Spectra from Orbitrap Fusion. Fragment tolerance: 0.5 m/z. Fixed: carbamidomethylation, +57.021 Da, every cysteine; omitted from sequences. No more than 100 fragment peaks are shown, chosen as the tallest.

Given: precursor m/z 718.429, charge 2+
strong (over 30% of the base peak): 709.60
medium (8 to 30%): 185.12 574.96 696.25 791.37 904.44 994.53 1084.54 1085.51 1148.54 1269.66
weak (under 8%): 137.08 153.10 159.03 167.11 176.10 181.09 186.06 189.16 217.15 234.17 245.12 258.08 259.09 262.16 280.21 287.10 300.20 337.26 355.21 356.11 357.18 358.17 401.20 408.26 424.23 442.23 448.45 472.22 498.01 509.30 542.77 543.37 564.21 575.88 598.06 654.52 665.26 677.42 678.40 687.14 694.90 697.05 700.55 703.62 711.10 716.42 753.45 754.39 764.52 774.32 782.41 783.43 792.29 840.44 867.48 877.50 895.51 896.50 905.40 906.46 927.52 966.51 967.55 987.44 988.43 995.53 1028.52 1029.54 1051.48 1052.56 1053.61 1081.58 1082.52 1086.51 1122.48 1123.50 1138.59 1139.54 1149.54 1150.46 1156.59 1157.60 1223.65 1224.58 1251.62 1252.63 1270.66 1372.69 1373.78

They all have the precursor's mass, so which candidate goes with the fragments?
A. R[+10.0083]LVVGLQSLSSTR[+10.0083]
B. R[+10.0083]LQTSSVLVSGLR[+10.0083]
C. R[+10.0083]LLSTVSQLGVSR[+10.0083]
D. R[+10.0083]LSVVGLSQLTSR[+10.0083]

R[+10.0083]LQTSSVLVSGLR[+10.0083], choice B. b and y ions with a match: 7 for A, 21 for B, 7 for C and 5 for D.

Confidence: firm, 99%
Peak annotations: 709.60 (precursor-H2O++), 185.12 (y(1)), 1269.66 (y(12)), 994.53 (b(9)), 167.11 (y(1)-H2O), 1223.65 (a(12)), 895.51 (b(8)), 1270.66 (y(12) 13C), 782.41 (b(7)), 1156.59 (y(11)), 1028.52 (y(10)), 424.23 (y(4)-H2O), 1157.60 (y(11) 13C), 995.53 (b(9) 13C), 927.52 (y(9)), 337.26 (y(3)-H2O), 966.51 (a(9)), 262.16 (b(2)-H2O), 1029.54 (y(10) 13C), 896.50 (b(8) 13C), 1081.58 (b(10)), 877.50 (b(8)-H2O), 442.23 (y(4)), 754.39 (a(7)), 1082.52 (b(10) 13C), 1053.61 (a(10)), 665.26 (b(6)-H2O), 355.21 (y(3)), 783.43 (b(7) 13C)